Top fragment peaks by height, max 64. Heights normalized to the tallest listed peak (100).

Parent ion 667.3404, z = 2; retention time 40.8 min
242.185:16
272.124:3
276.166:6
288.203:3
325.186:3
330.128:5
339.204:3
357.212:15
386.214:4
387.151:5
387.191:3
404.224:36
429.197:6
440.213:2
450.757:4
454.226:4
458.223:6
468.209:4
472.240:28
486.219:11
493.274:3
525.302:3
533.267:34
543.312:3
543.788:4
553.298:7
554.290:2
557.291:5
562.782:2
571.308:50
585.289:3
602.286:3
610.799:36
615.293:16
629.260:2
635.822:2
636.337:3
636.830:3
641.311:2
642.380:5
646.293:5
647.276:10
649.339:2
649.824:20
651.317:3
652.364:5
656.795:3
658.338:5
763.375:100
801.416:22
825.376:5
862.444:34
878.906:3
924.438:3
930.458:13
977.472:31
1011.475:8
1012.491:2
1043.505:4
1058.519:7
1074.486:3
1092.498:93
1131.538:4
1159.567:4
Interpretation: LKDDVVMEQTR - 99%
Chemical formula: C55H96N16O20S
Share of listed intensity explained: 80%
Backbone bonds with an ion: 9 of 10
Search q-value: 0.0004
Measured neutral mass: 1332.666 Da
Peak identities:
  242.185 b2
  276.166 y2
  330.128 int DDV
  339.204 b3-H2O
  357.212 b3
  386.214 y3-H2O
  404.224 y3
  429.197 int DDVV
  454.226 b4-H2O
  458.223 int KDDV
  472.240 b4
  533.267 y4
  543.312 a5
  553.298 b5-H2O
  571.308 b5
  602.286 y10-NH3²⁺
  610.799 y10²⁺
  646.293 y5-H2O
  647.276 y5-NH3
  652.364 b6-H2O
  658.338 p-H2O²⁺
  763.375 y6
  801.416 b7
  862.444 y7
  930.458 b8
  977.472 y8
  1058.519 b9
  1074.486 y9-H2O
  1092.498 y9
  1159.567 b10

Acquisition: The protease used was trypsin. Which instrument and fragmentation? LTQ Orbitrap Velos and CID.